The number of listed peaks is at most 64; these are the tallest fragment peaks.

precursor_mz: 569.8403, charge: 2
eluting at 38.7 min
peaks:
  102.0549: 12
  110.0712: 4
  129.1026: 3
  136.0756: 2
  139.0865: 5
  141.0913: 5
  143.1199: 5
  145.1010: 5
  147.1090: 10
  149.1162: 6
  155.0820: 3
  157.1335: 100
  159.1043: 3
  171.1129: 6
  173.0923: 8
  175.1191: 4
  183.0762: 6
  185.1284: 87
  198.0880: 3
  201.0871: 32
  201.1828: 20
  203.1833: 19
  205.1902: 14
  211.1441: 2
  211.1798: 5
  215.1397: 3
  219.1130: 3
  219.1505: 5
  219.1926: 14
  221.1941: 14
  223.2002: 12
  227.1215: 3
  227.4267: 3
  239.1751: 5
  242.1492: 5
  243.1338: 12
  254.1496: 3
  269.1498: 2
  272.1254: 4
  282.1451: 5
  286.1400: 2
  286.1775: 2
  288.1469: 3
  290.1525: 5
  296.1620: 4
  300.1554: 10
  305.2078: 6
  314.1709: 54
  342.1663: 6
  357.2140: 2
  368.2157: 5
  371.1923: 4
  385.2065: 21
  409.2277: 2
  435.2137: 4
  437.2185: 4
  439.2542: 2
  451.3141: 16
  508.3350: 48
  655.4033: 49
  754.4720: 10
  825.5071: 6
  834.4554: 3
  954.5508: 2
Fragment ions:
102.0549: imm(E)
157.1335: a2
171.1129: internal AV
173.0923: internal EA-28
183.0762: internal EA-18
185.1284: b2
201.0871: internal EA
215.1397: internal LE-28
243.1338: internal LE
282.1451: internal EAV-18
286.1775: a3
296.1620: b3-18
300.1554: internal EAV
314.1709: b3
357.2140: a4
385.2065: b4
451.3141: y1
508.3350: y2
655.4033: y3
754.4720: y4
825.5071: y5
954.5508: y6
Putative IDs:
  ALEAVFGK(itraq8) (almost certain)
Theoretical neutral mass: 1137.6701 Da; Error: -3.5 ppm; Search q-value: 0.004

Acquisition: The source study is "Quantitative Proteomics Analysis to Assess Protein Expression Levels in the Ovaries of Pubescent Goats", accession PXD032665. Biological source: Capra hircus. Recorded for this sample: strain: Anhui white goat; material: ovary; itraq mix: prepubertal and pubertal ovaries. Digestion protease: trypsin. Note that the instrument was Q Exactive HF.